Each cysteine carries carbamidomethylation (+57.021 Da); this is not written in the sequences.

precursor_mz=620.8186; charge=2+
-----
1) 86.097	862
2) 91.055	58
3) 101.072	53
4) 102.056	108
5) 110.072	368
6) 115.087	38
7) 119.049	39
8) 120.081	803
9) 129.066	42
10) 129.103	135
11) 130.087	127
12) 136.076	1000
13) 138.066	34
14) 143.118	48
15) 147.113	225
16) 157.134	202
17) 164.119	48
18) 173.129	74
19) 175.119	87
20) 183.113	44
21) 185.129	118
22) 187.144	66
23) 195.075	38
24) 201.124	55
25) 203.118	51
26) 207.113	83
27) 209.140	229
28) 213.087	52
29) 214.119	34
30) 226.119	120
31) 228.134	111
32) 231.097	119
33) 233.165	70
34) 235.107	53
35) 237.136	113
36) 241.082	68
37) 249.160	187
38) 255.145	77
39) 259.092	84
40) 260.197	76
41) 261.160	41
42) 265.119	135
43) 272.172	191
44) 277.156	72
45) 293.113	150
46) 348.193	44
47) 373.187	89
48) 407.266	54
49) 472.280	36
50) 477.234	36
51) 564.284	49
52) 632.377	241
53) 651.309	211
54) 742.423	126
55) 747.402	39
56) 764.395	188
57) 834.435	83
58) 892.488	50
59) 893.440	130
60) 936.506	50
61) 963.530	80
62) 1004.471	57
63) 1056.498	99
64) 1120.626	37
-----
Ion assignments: y1 +R at 175.119; y2 +P at 272.172; y4 +YE at 564.284; y5 +S at 651.309; y6 +I at 764.395; y7 +E at 893.440; y8 +Y at 1056.498; b2 +AL at 185.129; b3 +Y at 348.193; b4 +E at 477.234; y2-NH3 at 255.145; a2 at 157.134; immonium L/I at 86.097; immonium E at 102.056; immonium Y at 136.076
Sequence: ALYEISYEPR (99%)
Modified residues: none
Formula: C57H85N13O18
Monoisotopic mass: 1239.6136 Da
Backbone bonds with an ion: 7 of 9
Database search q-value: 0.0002

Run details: Proteins were proteolysed with trypsin. The technique used to fragment the peptides was HCD.